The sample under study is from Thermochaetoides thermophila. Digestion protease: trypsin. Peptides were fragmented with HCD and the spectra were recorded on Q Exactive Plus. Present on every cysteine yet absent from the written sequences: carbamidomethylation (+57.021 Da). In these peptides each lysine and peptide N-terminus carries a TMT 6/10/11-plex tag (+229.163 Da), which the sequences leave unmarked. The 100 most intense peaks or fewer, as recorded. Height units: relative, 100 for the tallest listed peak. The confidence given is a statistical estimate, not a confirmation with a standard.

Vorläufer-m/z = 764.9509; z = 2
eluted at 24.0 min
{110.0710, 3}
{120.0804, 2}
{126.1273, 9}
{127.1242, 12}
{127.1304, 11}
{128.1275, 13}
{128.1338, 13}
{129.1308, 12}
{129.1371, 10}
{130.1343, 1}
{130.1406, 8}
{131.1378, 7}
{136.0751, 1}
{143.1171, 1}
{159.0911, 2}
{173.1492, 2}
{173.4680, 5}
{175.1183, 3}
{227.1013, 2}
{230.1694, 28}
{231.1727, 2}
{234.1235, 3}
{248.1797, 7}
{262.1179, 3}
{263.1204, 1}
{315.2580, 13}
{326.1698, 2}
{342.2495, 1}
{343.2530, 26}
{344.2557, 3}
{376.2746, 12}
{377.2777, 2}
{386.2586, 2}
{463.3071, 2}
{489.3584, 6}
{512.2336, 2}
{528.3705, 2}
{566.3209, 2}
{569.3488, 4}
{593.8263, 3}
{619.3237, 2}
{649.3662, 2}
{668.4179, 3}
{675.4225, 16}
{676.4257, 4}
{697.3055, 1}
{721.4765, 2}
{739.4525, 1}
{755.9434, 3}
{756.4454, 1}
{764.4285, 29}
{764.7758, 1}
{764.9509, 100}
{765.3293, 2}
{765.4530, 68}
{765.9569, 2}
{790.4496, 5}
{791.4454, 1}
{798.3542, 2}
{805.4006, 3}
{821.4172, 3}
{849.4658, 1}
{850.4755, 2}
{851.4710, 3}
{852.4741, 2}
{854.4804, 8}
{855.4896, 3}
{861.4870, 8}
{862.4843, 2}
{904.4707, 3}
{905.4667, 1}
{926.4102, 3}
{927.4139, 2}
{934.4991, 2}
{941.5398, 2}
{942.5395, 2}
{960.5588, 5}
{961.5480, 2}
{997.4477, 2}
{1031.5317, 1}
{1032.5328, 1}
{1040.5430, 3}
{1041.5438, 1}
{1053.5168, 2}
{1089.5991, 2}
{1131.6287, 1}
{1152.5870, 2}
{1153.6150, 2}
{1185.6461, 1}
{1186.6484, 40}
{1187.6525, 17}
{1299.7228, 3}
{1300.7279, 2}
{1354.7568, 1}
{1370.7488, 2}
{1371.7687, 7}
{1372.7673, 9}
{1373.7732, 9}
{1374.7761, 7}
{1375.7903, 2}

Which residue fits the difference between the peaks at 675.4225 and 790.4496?
The peaks are 115.0271 apart, matching asparagine (N) with deamidation with residue mass 115.0269.

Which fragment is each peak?
376.27	y1
489.36	y2
675.42	y4
790.45	y5
861.49	y6
960.56	y7
1089.60	y8
1186.65	y9
593.83	y9^2+
343.25	b1
569.35	b3
668.42	b4
739.45	b5
854.48	b6
1040.54	b8
315.26	a1
755.94	precursor-H2O^2+
764.95	precursor^2+
227.10	int PE
326.17	int PEV
512.23	int PEVAN(+0.98)
230.17	tag ion
126.13	reporter
127.12	reporter
127.13	reporter
128.13	reporter
128.13	reporter
129.13	reporter
129.14	reporter
130.13	reporter
130.14	reporter
131.14	reporter
231.17	tag ion M+1
344.26	b1 M+1
377.28	y1 M+1
676.43	y4 M+1
756.45	precursor-H2O^2+ M+1
765.45	precursor^2+ M+1
765.96	precursor^2+ M+2
855.49	b6 M+1
862.48	y6 M+1
1041.54	b8 M+1
1187.65	y9 M+1

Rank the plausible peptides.
LPEVAN(+0.98)GELK
Probability correct: 99%

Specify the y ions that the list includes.
y1, y2, y4, y5, y6, y7, y8 and y9.

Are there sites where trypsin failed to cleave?
No missed cleavages.

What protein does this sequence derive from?
Vacuolar-sorting protein SNF7 (CTHT_0052810, G0SDS4, Chaetomium thermophilum), residues 187 to 196.

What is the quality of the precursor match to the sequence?
From the calculated m/z, 764.9530, an error of -2.7 ppm follows.